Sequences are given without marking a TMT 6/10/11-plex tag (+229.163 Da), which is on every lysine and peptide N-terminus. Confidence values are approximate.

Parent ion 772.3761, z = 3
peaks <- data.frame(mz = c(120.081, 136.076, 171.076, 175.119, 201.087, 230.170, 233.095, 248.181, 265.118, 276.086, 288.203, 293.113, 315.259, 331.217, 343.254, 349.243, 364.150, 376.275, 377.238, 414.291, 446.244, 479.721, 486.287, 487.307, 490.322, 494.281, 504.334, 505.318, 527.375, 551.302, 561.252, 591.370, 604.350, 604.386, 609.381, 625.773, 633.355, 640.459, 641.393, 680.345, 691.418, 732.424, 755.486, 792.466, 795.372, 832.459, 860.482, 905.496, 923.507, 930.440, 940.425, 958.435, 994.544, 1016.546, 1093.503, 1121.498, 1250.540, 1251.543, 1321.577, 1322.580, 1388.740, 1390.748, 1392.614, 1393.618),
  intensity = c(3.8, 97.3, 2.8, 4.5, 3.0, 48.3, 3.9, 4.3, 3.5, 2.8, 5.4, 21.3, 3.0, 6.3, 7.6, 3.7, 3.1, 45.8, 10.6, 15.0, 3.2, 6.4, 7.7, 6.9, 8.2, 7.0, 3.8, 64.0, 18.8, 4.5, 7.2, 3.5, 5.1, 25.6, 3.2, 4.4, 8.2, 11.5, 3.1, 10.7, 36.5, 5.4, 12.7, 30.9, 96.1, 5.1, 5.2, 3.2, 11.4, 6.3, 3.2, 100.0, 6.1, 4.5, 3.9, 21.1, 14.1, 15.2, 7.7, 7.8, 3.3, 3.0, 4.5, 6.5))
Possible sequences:
1. TYGEDYYEAAMTSVEK | 0.99
Formula: C97[13C]8H157N19[15N]2O35S | Precursor error: -0.7 ppm | Backbone bonds with an ion: 15 of 15 | Protein match: GH26015p (Dmel\CG8888, Q7K3N4) | Precursor neutral mass: 2314.106 Da
Annotation: y1 = 376.28, y2 = 505.32, y3 = 604.39, y4 = 691.42, y5 = 792.47, y6 = 923.51, y7 = 994.54, b1 = 331.22, b2 = 494.28, b3 = 551.30, b4 = 680.35, b5 = 795.37, b6 = 958.44, b7 = 1121.50, b8 = 1250.54, b9 = 1321.58, b10 = 1392.61, y2-18 = 487.31, y6-18 = 905.50, b6-18 = 940.43, a6 = 930.44, a7 = 1093.50, internal-EA = 201.09, internal-MT = 233.10, internal-YE-28 = 265.12, internal-YE = 293.11, internal-YEA = 364.15, imm Y = 136.08, whole tag = 230.17, b8+i = 1251.54, b9+i = 1322.58, b10+i = 1393.62

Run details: The specimen is from Drosophila melanogaster. Experimental condition: run type: fraction series; strain: w1118; material: thorax (skeletal muscle), male; mixed conditions: age 1 week and 8 weeks; fraction: 8. The sample was digested using trypsin. Spectra were recorded on Orbitrap Fusion using HCD fragmentation.